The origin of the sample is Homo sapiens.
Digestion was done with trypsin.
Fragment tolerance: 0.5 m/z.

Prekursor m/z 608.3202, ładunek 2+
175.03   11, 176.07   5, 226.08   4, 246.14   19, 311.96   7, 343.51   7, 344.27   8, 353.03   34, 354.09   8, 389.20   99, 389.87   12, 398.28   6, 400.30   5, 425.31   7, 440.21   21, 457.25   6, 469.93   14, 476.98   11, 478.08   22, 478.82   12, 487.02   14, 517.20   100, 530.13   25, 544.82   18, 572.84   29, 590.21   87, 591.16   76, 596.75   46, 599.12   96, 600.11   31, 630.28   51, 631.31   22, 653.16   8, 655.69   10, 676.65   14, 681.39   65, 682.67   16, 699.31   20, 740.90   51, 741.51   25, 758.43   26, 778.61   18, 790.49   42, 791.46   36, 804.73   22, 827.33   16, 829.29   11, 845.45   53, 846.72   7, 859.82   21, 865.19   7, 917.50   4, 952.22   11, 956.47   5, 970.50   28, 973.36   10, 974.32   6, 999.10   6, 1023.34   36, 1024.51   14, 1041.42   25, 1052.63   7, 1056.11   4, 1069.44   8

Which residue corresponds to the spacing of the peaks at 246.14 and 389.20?
The spacing of 143.06 matches glutamate (E) with methylation, whose residue mass is 143.06.

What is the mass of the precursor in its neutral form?
First m/z − 1.00728, then × 2: 1214.626 Da.

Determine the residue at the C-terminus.
Arginine, R.

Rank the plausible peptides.
ELQSQIQE[+14.0157]AR 0.90

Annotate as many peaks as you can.
y1 175.03 | b2-NH3 226.08 | y2 246.14 | y3 389.20 | b4-H2O 440.21 | y4 517.20 | precursor-H2O++ 599.12 | y5 630.28 | y5 isotope 631.31 | b6-H2O 681.39 | b6 699.31 | y6 758.43 | b7 827.33 | y7 845.45 | y8-NH3 956.47 | b8 970.50 | y8 973.36 | y8 isotope 974.32 | b9 1041.42

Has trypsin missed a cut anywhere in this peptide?
None present.

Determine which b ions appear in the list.
b6, b7, b8 and b9.

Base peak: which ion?
m/z 517.20 is labelled y4, which refers to the last 4 residues (QEAR), charge 1+.

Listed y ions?
y1, y2, y3, y4, y5, y6, y7 and y8.